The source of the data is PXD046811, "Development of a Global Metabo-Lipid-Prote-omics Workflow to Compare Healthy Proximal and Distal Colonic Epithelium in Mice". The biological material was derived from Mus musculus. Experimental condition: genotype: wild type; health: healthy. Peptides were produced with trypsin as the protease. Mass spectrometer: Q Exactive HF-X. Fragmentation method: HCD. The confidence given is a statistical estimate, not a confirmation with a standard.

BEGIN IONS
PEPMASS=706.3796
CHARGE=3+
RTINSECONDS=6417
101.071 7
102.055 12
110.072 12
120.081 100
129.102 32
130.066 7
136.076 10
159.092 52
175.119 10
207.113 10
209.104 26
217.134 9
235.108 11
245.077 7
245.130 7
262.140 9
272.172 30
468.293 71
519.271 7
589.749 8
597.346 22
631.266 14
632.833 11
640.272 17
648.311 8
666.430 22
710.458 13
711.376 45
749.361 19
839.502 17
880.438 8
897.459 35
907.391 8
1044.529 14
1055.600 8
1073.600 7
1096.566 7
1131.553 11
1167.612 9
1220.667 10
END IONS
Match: KNQLLLEFSFWNEPVPR
Conf.: near certain, 99%
Other possibilities: none
Modifications: none
Precursor error: +3.0 ppm
Share of listed intensity explained: 64%
Bonds covered: 9 of 16
Protein: Protein NipSnap homolog 2 (Nipsnap2, O55126)
Location: 160-176
Species: Mus musculus
Stretches of unproven order: K1-L6, N12-E13, P14-V15
Peak assignments:
immonium Q 101.071
immonium E 102.055
immonium F 120.081
immonium W 159.092
y1+ 175.119
int. FS-CO 207.113
int. FS 235.108
y2+ 272.172
y4+ 468.293
b6+ 710.458
y6+ 711.376
b7+ 839.502
y7-NH3+ 880.438
y7+ 897.459
y8+ 1044.529
b9-H2O+ 1055.600
b9+ 1073.600
y9+ 1131.553
b10+ 1220.667